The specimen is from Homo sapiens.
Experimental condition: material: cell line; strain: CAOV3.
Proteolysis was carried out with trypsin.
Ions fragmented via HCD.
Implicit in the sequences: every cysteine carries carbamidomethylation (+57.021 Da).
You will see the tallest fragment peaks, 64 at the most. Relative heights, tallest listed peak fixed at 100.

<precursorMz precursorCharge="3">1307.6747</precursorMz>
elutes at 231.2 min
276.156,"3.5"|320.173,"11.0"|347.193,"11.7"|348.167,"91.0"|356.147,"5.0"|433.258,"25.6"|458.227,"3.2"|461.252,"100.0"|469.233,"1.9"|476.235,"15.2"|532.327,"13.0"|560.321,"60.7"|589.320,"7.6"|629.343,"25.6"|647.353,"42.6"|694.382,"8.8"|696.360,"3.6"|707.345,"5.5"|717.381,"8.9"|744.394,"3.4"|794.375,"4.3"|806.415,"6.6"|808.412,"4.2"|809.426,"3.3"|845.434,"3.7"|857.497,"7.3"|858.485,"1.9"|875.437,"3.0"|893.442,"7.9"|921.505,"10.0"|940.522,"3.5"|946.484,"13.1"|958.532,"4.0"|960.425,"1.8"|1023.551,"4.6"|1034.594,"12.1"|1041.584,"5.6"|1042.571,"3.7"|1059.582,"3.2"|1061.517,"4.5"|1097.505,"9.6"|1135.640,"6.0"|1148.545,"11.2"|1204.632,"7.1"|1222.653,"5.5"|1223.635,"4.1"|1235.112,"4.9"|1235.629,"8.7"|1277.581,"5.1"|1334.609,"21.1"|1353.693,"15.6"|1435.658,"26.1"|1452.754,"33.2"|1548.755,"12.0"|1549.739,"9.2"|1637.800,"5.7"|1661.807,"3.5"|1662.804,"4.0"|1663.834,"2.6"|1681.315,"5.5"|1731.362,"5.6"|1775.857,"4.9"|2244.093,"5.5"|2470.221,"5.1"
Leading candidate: (-17.03)-QVHLVSPLTTYMVPKPEEINLLTGESDTQQIEAEK (0.99)
Calculated monoisotopic mass: 3919.9765 Da
Precursor mass error: +6.6 ppm
Bond coverage: 27 of 34
From protein: Lipid scramblase CLPTM1L (CLPTM1L, Q96KA5)
Location: 123-157
Protein's organism: Homo sapiens
Neutral mass: 3920.002 Da
Peak assignments:
y2: 276.16
a3: 320.17
y3: 347.19
b3: 348.17
internal-PEE: 356.15
a4: 433.26
y4-H2O: 458.23
b4: 461.25
internal-PEEI: 469.23
y4: 476.24
a5: 532.33
b5: 560.32
y5: 589.32
b6-H2O: 629.34
b6: 647.35
internal-PKPEEI: 694.38
internal-PEEINL: 696.36
internal-PLTTYM: 707.35
y6: 717.38
b7: 744.39
y7: 845.43
b8: 857.50
b9-H2O: 940.52
y8: 946.48
b9: 958.53
b10-H2O: 1041.58
b10-NH3: 1042.57
b10: 1059.58
y9: 1061.52
y10: 1148.55
b11-H2O: 1204.63
b11: 1222.65
y22++: 1235.11
y11: 1277.58
y12: 1334.61
b12: 1353.69
y13: 1435.66
b13: 1452.75
y14: 1548.76
y29++: 1637.80
y15: 1661.81
y15 iso1: 1662.80
y30++: 1681.32
y16: 1775.86
y20: 2244.09